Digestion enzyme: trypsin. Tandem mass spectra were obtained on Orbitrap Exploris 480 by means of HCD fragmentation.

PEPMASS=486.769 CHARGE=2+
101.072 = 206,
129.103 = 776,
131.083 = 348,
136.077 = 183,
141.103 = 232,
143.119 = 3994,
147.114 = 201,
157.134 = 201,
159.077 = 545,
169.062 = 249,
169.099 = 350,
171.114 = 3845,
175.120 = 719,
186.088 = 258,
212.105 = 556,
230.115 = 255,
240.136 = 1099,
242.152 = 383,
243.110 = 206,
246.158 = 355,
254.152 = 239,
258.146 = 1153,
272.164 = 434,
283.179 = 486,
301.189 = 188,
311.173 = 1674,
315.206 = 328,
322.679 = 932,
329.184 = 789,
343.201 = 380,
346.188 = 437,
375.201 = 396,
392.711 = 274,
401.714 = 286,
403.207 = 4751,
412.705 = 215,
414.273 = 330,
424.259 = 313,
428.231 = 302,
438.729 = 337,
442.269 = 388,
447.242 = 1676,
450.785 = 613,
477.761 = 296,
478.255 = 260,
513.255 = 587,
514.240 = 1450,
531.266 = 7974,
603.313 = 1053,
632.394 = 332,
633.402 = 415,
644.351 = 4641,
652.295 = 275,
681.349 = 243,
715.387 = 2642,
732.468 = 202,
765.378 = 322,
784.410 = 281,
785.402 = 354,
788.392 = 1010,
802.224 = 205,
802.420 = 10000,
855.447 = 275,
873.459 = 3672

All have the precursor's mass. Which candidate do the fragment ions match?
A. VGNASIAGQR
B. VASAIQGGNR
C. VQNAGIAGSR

VASAIQGGNR, labeled B. Matched b and y ions by option: 2 for A, 14 for B and 2 for C.

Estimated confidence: 99%
Peak identities:
mz,ion
175.120,y1+
346.188,y3+
403.207,y4+
531.266,y5+
644.351,y6+
322.679,y6++
715.387,y7+
802.420,y8+
401.714,y8++
873.459,y9+
171.114,b2+
258.146,b3+
329.184,b4+
442.269,b5+
514.240,y5-NH3+
784.410,y8-H2O+
785.402,y8-NH3+
392.711,y8-H2O++
855.447,y9-H2O+
428.231,y9-H2O++
240.136,b3-H2O+
311.173,b4-H2O+
424.259,b5-H2O+
143.119,a2+
301.189,a4+
414.273,a5+
477.761,p-H2O++
478.255,p-NH3++
131.083,AS-CO internal
159.077,AS internal
186.088,QG internal
212.105,ASA-H2O internal
230.115,ASA internal
242.152,IQ internal
243.110,QGG internal
254.152,SAI-H2O internal
272.164,SAI internal
343.201,ASAI internal
101.072,imm. Q